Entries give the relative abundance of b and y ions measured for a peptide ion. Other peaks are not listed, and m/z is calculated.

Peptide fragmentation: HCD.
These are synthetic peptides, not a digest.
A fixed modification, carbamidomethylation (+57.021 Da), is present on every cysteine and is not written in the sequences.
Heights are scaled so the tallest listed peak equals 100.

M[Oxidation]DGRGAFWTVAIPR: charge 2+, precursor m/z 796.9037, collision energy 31
1. [175.119]=6 (y1+)
2. [263.070]=1 (b2+)
3. [272.172]=12 (y2+)
4. [385.256]=2 (y3+)
5. [456.293]=5 (y4+)
6. [476.192]=2 (b4+)
7. [519.727]=2 (b9++)
8. [555.361]=2 (y5+)
9. [569.261]=1 (b10++)
10. [604.779]=1 (b11++)
11. [656.409]=5 (y6+)
12. [665.873]=100 (y12++)
13. [723.386]=2 (y13++)
14. [842.488]=4 (y7+)
15. [989.557]=3 (y8+)
16. [1060.594]=2 (y9+)
17. [1117.615]=6 (y10+)
18. [1208.552]=2 (b11+)
19. [1321.636]=3 (b12+)

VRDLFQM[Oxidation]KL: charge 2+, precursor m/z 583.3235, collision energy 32
1. [132.102]=8 (y1+)
2. [256.177]=7 (b2+)
3. [260.197]=32 (y2+)
4. [316.182]=4 (b5++)
5. [371.204]=19 (b3+)
6. [380.211]=13 (b6++)
7. [407.232]=12 (y3+)
8. [453.729]=5 (b7++)
9. [484.288]=20 (b4+)
10. [517.776]=6 (b8++)
11. [535.291]=2 (y4+)
12. [631.356]=62 (b5+)
13. [682.359]=3 (y5+)
14. [759.415]=100 (b6+)
15. [795.443]=3 (y6+)
16. [906.450]=46 (b7+)
17. [910.470]=3 (y7+)
18. [1034.545]=4 (b8+)

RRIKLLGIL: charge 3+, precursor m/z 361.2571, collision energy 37
1. [132.102]=100 (y1+)
2. [157.108]=9 (b2++)
3. [277.698]=31 (b4++)
4. [334.240]=9 (b5++)
5. [390.782]=7 (b6++)
6. [419.293]=46 (b7++)
7. [426.294]=20 (b3+)
8. [475.835]=8 (b8++)
9. [554.389]=11 (b4+)
10. [667.473]=7 (b5+)
11. [837.578]=16 (b7+)

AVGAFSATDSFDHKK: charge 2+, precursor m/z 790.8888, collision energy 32
1. [147.113]=10 (y1+)
2. [171.113]=36 (b2+)
3. [228.134]=100 (b3+)
4. [275.208]=15 (y2+)
5. [299.171]=55 (b4+)
6. [412.267]=62 (y3+)
7. [446.240]=11 (b5+)
8. [489.238]=2 (y8++)
9. [524.757]=5 (y9++)
10. [527.294]=13 (y4+)
11. [533.272]=4 (b6+)
12. [568.273]=17 (y10++)
13. [604.309]=4 (b7+)
14. [641.807]=29 (y11++)
15. [674.362]=7 (y5+)
16. [677.325]=11 (y12++)
17. [705.357]=2 (b8+)
18. [705.836]=53 (y13++)
19. [717.836]=2 (b14++)
20. [755.370]=11 (y14++)
21. [761.394]=36 (y6+)
22. [820.384]=3 (b9+)
23. [876.421]=27 (y7+)
24. [907.416]=1 (b10+)
25. [977.469]=53 (y8+)
26. [1048.506]=52 (y9+)
27. [1135.538]=100 (y10+)
28. [1169.511]=3 (b12+)
29. [1282.606]=63 (y11+)
30. [1306.570]=3 (b13+)
31. [1353.643]=6 (y12+)
32. [1410.665]=34 (y13+)
33. [1434.665]=3 (b14+)

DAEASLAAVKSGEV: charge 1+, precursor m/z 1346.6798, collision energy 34
1. [187.071]=8 (b2+)
2. [316.114]=22 (b3+)
3. [387.151]=29 (b4+)
4. [391.182]=4 (y4+)
5. [474.183]=30 (b5+)
6. [519.277]=100 (y5+)
7. [587.267]=25 (b6+)
8. [618.346]=40 (y6+)
9. [658.304]=72 (b7+)
10. [689.383]=31 (y7+)
11. [729.341]=58 (b8+)
12. [760.420]=21 (y8+)
13. [828.410]=15 (b9+)
14. [873.504]=4 (y9+)
15. [960.536]=9 (y10+)
16. [1031.573]=5 (y11+)
17. [1043.537]=25 (b11+)
18. [1100.558]=5 (b12+)
19. [1229.601]=11 (b13+)
20. [1231.653]=7 (y13+)

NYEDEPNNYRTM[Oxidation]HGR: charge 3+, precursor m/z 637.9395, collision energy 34
1. [175.119]=22 (y1+)
2. [232.140]=7 (y2+)
3. [278.114]=29 (b2+)
4. [369.199]=7 (y3+)
5. [387.195]=6 (y6++)
6. [407.156]=15 (b3+)
7. [468.727]=6 (y7++)
8. [582.770]=9 (y9++)
9. [617.282]=10 (y5+)
10. [631.296]=100 (y10++)
11. [695.818]=55 (y11++)
12. [753.331]=58 (y12++)
13. [817.852]=55 (y13++)
14. [899.384]=8 (y14++)

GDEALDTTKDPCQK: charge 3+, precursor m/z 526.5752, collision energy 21
1. [173.056]=36 (b2+)
2. [302.098]=17 (b3+)
3. [373.135]=12 (b4+)
4. [438.716]=4 (y7++)
5. [486.219]=4 (b5+)
6. [489.240]=10 (y8++)
7. [532.255]=17 (y4+)
8. [546.753]=39 (y9++)
9. [603.295]=82 (y10++)
10. [638.814]=84 (y11++)
11. [647.282]=3 (y5+)
12. [703.335]=100 (y12++)
13. [716.306]=3 (b13++)

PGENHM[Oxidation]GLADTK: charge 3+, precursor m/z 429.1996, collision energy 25
1. [147.113]=10 (y1+)
2. [155.081]=5 (b2+)
3. [248.160]=98 (y2+)
4. [268.117]=13 (b5++)
5. [284.124]=3 (b3+)
6. [341.634]=13 (b6++)
7. [363.187]=2 (y3+)
8. [370.145]=6 (b7++)
9. [376.186]=4 (y7++)
10. [398.167]=4 (b4+)
11. [426.687]=13 (b8++)
12. [434.225]=5 (y4+)
13. [444.716]=3 (y8++)
14. [462.206]=7 (b9++)
15. [501.737]=4 (y9++)
16. [519.719]=100 (b10++)
17. [535.226]=9 (b5+)
18. [547.309]=2 (y5+)
19. [566.259]=3 (y10++)
20. [570.243]=2 (b11++)
21. [594.769]=32 (y11++)
22. [604.330]=14 (y6+)
23. [682.261]=1 (b6+)
24. [739.283]=1 (b7+)
25. [751.365]=5 (y7+)
26. [852.367]=1 (b8+)
27. [923.404]=1 (b9+)

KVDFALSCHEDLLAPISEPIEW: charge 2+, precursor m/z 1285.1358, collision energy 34
1. [205.097]=8 (y1+)
2. [334.140]=28 (y2+)
3. [343.198]=5 (b3+)
4. [447.224]=5 (y3+)
5. [544.277]=100 (y4+)
6. [561.303]=4 (b5+)
7. [651.793]=15 (b11++)
8. [673.319]=6 (y5+)
9. [674.387]=4 (b6+)
10. [708.335]=19 (b12++)
11. [761.419]=3 (b7+)
12. [764.877]=13 (b13++)
13. [800.395]=37 (b14++)
14. [848.922]=9 (b15++)
15. [905.464]=9 (b16++)
16. [921.450]=4 (b8+)
17. [970.488]=21 (y8+)
18. [1013.501]=7 (b18++)
19. [1041.525]=5 (y9+)
20. [1058.509]=7 (b9+)
21. [1187.551]=10 (b10+)
22. [1302.578]=10 (b11+)
23. [1415.662]=10 (b12+)
24. [1528.746]=10 (b13+)
25. [1599.784]=11 (b14+)

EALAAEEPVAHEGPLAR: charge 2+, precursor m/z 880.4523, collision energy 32
1. [175.119]=5 (y1+)
2. [201.087]=31 (b2+)
3. [246.156]=2 (y2+)
4. [314.171]=20 (b3+)
5. [385.208]=11 (b4+)
6. [425.730]=3 (y8++)
7. [456.293]=2 (y4+)
8. [475.264]=1 (y9++)
9. [513.314]=24 (y5+)
10. [523.791]=22 (y10++)
11. [585.288]=5 (b6+)
12. [588.312]=3 (y11++)
13. [642.357]=12 (y6+)
14. [652.833]=3 (y12++)
15. [688.352]=9 (y13++)
16. [714.330]=4 (b7+)
17. [723.870]=11 (y14++)
18. [779.416]=21 (y7+)
19. [780.412]=9 (y15++)
20. [815.931]=2 (y16++)
21. [850.453]=18 (y8+)
22. [949.521]=6 (y9+)
23. [981.489]=1 (b10+)
24. [1046.574]=100 (y10+)
25. [1118.548]=2 (b11+)
26. [1175.617]=28 (y11+)
27. [1247.590]=2 (b12+)
28. [1304.659]=30 (y12+)
29. [1375.696]=30 (y13+)
30. [1446.734]=17 (y14+)
31. [1559.818]=2 (y15+)